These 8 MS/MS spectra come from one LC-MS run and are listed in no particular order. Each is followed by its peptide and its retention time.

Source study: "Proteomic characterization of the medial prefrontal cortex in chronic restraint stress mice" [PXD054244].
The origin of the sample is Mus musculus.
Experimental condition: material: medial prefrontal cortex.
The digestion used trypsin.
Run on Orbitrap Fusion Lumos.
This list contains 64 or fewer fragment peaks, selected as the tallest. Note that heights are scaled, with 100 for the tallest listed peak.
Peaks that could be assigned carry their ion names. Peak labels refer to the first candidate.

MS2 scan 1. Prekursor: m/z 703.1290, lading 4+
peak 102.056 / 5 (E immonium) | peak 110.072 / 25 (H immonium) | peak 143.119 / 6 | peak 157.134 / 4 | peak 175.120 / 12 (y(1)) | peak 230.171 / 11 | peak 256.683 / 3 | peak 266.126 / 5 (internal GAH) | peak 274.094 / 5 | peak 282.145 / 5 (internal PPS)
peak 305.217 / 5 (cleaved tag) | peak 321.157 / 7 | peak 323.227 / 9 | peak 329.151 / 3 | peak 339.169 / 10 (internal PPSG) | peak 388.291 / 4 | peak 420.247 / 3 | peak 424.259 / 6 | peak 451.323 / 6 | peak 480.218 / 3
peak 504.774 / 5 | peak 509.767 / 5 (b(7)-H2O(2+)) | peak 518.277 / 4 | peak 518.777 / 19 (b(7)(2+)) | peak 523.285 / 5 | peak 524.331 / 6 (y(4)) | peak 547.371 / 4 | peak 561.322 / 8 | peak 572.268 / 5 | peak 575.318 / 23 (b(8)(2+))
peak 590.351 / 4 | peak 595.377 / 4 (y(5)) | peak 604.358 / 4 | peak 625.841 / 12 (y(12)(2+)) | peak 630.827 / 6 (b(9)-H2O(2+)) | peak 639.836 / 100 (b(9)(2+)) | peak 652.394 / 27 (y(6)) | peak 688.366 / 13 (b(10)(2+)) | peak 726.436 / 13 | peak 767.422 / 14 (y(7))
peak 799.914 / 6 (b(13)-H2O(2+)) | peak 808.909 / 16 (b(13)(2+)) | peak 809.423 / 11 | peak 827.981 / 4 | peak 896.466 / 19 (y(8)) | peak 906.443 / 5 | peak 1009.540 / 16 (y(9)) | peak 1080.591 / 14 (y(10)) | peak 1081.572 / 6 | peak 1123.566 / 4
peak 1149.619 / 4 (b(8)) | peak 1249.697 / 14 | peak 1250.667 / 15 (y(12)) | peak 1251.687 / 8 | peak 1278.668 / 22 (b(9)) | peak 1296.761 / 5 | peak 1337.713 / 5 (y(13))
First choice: (tmtpro)-RQESGSSLEPPSGLALEDGAHVLR [very high]
RT: 35.3 min

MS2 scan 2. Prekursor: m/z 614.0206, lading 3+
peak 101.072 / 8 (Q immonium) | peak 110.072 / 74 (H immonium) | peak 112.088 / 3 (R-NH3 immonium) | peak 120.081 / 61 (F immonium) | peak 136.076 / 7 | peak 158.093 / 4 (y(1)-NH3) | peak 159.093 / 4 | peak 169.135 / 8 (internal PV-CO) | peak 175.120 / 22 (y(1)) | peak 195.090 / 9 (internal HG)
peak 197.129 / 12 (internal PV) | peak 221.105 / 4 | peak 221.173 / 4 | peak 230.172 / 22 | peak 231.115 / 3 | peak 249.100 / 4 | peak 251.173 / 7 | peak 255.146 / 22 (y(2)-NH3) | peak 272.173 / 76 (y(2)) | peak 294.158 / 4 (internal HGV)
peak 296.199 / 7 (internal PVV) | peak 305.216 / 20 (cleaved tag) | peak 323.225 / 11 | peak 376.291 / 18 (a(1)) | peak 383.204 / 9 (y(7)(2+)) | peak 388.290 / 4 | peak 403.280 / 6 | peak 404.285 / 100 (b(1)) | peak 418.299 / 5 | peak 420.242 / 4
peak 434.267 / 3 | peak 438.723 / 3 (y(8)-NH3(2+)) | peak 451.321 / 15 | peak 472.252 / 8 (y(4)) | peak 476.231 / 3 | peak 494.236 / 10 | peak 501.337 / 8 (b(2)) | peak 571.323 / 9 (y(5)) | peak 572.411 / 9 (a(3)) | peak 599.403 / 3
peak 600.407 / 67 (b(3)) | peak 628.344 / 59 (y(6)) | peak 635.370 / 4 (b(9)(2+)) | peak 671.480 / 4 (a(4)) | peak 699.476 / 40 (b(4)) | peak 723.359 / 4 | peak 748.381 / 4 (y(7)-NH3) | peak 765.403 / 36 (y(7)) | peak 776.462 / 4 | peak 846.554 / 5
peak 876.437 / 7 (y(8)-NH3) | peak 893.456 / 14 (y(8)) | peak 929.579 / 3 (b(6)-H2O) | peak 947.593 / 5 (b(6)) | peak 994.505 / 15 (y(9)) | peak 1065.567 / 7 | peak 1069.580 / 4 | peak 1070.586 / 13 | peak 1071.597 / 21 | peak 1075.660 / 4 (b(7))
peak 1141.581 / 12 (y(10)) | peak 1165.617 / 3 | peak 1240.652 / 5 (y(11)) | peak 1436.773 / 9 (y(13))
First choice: (tmtpro)-VPVVFTQHGVAEPR [very high]
RT: 35.4 min

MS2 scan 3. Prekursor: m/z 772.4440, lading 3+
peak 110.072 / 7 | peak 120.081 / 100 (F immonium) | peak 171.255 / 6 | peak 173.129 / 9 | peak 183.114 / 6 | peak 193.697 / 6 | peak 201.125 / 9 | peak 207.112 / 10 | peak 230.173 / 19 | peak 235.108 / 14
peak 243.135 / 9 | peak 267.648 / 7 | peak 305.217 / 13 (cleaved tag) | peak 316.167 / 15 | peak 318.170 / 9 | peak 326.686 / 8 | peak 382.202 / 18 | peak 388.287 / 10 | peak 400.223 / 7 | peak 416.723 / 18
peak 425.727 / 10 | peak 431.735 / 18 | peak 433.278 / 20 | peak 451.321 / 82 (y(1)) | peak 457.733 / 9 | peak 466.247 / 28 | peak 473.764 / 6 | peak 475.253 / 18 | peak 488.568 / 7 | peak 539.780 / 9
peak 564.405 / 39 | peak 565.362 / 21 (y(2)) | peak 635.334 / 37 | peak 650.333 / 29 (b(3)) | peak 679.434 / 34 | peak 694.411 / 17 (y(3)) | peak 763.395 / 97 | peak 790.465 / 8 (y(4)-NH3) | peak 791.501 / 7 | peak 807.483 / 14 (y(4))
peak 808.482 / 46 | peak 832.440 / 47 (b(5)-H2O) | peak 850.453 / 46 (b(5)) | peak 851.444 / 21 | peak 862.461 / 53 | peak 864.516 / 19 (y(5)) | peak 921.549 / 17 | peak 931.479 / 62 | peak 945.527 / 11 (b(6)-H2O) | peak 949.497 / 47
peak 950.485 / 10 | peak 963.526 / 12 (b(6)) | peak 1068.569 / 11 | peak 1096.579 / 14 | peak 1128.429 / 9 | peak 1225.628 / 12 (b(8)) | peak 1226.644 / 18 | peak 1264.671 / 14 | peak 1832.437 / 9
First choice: (tmtpro)-ETDLSIFDLIGLENK(tmtpro) [very high]
Probably mixed in: (tmtpro)-QSDQVSFVSLIEDLK(tmtpro) (3+), giving y(2) 564.41, b(3) 635.33, y(3) 679.43, b(4) 763.40, b(5) 862.46, b(6) 949.50
RT: 59.6 min

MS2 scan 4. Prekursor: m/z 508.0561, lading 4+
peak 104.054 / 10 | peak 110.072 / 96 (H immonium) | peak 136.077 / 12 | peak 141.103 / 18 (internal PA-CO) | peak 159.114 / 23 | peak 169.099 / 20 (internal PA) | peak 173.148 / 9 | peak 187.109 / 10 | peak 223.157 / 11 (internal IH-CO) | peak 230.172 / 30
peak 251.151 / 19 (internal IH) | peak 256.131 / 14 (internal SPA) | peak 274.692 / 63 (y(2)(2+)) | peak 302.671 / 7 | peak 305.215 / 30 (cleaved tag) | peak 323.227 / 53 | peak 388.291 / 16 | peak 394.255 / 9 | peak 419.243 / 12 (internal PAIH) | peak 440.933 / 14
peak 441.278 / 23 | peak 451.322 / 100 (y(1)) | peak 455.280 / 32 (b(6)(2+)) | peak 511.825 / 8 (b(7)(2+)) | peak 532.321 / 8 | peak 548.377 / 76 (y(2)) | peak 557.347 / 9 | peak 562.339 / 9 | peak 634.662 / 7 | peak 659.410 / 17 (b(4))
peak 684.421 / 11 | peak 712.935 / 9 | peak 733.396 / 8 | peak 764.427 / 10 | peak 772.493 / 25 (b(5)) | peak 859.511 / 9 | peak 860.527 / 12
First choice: (tmtpro)-VSPAIHITAATDPK(tmtpro) [very high]
RT: 26.5 min

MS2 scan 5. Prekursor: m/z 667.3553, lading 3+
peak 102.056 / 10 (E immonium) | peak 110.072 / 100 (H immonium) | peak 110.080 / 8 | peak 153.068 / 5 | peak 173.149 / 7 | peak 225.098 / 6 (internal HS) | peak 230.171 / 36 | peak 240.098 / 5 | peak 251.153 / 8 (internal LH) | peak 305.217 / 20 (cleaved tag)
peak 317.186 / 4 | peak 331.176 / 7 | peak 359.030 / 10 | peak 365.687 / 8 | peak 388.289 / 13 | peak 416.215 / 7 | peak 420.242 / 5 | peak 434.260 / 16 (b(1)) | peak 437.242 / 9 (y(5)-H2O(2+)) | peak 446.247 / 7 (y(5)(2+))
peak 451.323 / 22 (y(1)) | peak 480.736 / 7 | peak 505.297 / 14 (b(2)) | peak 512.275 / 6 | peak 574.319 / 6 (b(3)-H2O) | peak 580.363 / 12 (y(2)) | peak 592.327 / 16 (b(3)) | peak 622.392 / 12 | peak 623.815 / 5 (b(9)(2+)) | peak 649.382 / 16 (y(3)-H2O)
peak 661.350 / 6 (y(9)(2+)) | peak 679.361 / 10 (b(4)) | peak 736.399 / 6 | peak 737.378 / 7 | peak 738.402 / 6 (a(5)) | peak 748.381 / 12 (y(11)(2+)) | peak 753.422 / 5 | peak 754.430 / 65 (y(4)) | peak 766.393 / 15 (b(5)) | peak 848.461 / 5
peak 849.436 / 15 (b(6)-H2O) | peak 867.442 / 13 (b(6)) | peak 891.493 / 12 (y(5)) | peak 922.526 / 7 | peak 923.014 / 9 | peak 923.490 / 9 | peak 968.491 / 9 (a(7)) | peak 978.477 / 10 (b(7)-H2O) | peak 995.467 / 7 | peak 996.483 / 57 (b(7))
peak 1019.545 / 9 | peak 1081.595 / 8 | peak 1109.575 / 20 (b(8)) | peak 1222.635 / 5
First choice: (tmtpro)-EASSSTELHSSEK(tmtpro) [very high]
RT: 21.2 min

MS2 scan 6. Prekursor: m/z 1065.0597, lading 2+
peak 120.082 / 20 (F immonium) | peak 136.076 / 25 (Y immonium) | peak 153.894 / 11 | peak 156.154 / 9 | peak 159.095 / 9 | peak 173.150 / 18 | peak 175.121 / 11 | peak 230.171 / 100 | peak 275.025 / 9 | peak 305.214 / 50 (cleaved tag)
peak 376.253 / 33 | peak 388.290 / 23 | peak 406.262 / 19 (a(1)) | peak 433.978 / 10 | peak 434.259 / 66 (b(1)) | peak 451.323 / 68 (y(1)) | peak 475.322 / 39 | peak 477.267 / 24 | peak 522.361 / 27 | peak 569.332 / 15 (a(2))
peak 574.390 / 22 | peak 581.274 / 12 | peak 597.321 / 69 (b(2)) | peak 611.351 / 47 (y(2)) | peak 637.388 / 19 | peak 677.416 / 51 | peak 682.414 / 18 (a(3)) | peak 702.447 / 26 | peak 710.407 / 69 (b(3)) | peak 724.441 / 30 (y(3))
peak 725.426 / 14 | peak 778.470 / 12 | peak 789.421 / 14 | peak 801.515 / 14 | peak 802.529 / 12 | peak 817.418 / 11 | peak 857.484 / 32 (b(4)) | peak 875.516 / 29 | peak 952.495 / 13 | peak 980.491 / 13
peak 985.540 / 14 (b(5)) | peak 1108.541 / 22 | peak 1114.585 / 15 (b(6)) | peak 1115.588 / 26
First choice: (tmtpro)-EYLFQEQYLC(cam)K(tmtpro) [high]
Probably mixed in: (tmtpro)-GDGPWYQFPTPEK(tmtpro) (2+), giving b(2) 477.27, y(3) 677.42, y(4) 778.47, b(5) 817.42, y(5) 875.52, b(6) 980.49, b(7) 1108.54
RT: 47.1 min

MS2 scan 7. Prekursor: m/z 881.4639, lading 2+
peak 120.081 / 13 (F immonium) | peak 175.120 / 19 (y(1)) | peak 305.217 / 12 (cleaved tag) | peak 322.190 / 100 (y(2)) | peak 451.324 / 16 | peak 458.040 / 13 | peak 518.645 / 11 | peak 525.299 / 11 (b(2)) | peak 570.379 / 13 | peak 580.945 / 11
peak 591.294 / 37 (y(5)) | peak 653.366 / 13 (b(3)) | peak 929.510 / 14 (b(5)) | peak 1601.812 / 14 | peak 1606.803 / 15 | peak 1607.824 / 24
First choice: (tmtpro)-GYQYLLEPGDFR [very high]
RT: 48.6 min

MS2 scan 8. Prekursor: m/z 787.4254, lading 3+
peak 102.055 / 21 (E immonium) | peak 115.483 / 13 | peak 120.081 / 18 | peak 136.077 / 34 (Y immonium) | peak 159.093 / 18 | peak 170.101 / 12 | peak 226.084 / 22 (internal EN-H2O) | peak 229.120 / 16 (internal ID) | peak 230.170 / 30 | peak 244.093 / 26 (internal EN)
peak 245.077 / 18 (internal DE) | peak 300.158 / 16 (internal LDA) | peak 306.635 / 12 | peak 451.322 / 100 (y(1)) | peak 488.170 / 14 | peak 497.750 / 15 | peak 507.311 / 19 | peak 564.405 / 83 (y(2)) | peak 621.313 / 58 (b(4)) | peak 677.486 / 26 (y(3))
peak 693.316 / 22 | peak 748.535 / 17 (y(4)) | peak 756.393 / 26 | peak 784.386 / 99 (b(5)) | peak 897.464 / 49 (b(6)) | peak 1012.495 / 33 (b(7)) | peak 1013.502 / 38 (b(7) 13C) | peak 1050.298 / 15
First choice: (tmtpro)-DGSGYIDENELDALLK(tmtpro) [very high]
RT: 54.7 min